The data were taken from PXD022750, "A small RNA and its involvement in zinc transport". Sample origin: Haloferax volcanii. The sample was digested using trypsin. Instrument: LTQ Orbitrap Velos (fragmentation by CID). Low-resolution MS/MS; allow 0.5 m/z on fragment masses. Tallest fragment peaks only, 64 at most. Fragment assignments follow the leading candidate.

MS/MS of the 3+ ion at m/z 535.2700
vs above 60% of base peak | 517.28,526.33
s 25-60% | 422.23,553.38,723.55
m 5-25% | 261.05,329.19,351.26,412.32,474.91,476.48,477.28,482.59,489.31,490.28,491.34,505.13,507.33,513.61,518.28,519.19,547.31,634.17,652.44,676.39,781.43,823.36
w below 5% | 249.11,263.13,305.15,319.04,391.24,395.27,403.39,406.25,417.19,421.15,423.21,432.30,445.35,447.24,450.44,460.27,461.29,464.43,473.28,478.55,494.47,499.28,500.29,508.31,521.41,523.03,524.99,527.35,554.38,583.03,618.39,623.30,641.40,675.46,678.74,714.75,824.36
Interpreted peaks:
526.33	y(8)++
517.28	y(8)-H2O++
723.55	y(12)++
422.23	b(5)-H2O
553.38	b(6)
823.36	y(6)
412.32	a(5) or y(6)++
547.31	y(4)
676.39	y(5)
652.44	b(7)
781.43	b(8)
351.26	b(4)-H2O
554.38	b(6) iso1
824.36	y(6) iso1
618.39	y(10)++
432.30	y(3)
423.21	b(5)-H2O iso1
Candidate: SAPIALVEFEDEQR (secure, 99%)
Molecular formula: C70H110N18O25
Calculated monoisotopic mass: 1602.7890 Da
Mass error: -0.5 ppm
Matched intensity: 56%
Cleavages seen: 8 of 13
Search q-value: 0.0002